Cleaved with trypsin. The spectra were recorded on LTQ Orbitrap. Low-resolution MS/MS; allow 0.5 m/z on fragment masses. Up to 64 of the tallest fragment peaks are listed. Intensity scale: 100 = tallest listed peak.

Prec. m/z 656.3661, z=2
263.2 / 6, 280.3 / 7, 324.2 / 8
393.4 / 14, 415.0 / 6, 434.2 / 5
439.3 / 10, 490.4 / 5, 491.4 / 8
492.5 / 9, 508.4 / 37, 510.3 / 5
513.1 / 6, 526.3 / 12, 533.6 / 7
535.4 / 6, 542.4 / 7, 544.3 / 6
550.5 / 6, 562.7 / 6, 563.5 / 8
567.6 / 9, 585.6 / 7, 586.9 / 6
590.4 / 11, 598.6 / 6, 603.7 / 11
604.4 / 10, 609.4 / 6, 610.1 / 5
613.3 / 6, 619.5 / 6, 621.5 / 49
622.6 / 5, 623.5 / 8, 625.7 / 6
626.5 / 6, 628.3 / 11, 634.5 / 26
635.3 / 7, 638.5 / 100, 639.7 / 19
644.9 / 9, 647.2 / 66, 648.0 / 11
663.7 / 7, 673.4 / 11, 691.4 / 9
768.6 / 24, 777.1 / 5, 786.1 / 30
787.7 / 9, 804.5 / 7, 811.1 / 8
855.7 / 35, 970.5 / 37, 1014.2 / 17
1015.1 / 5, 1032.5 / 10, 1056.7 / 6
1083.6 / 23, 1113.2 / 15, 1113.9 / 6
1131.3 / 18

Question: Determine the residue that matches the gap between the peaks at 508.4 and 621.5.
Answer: The gap equals 113.1 and corresponds to leucine or isoleucine (L/I), which has a residue mass of 113.1.

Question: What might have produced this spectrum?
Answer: EVLDSFLDLVR[+6.0201] 0.99

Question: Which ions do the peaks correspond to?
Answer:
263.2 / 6 y2-NH3, 280.3 / 7 y2, 324.2 / 8 b3-H2O
393.4 / 14 y3, 415.0 / 6 unknown, 434.2 / 5 unknown
439.3 / 10 b4-H2O, 490.4 / 5 y4-H2O, 491.4 / 8 y4-NH3
492.5 / 9 unknown, 508.4 / 37 y4, 510.3 / 5 unknown
513.1 / 6 unknown, 526.3 / 12 b5-H2O, 533.6 / 7 unknown
535.4 / 6 unknown, 542.4 / 7 y9^2, 544.3 / 6 b5
550.5 / 6 unknown, 562.7 / 6 unknown, 563.5 / 8 unknown
567.6 / 9 unknown, 585.6 / 7 unknown, 586.9 / 6 unknown
590.4 / 11 unknown, 598.6 / 6 unknown, 603.7 / 11 unknown
604.4 / 10 y5-NH3, 609.4 / 6 unknown, 610.1 / 5 unknown
613.3 / 6 unknown, 619.5 / 6 unknown, 621.5 / 49 y5
622.6 / 5 y5 M+1, 623.5 / 8 unknown, 625.7 / 6 unknown
626.5 / 6 unknown, 628.3 / 11 unknown, 634.5 / 26 unknown
635.3 / 7 unknown, 638.5 / 100 unknown, 639.7 / 19 unknown
644.9 / 9 unknown, 647.2 / 66 precursor-H2O^2, 648.0 / 11 unknown
663.7 / 7 unknown, 673.4 / 11 b6-H2O, 691.4 / 9 b6
768.6 / 24 y6, 777.1 / 5 unknown, 786.1 / 30 unknown
787.7 / 9 unknown, 804.5 / 7 b7, 811.1 / 8 unknown
855.7 / 35 y7, 970.5 / 37 y8, 1014.2 / 17 unknown
1015.1 / 5 unknown, 1032.5 / 10 b9, 1056.7 / 6 unknown
1083.6 / 23 y9, 1113.2 / 15 unknown, 1113.9 / 6 unknown
1131.3 / 18 unknown

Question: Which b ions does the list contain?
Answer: b5, b6, b7 and b9.

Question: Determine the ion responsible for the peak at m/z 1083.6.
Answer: The signal at m/z 1083.6 is annotated y9: the last 9 residues (LDSFLDLVR), charge 1+.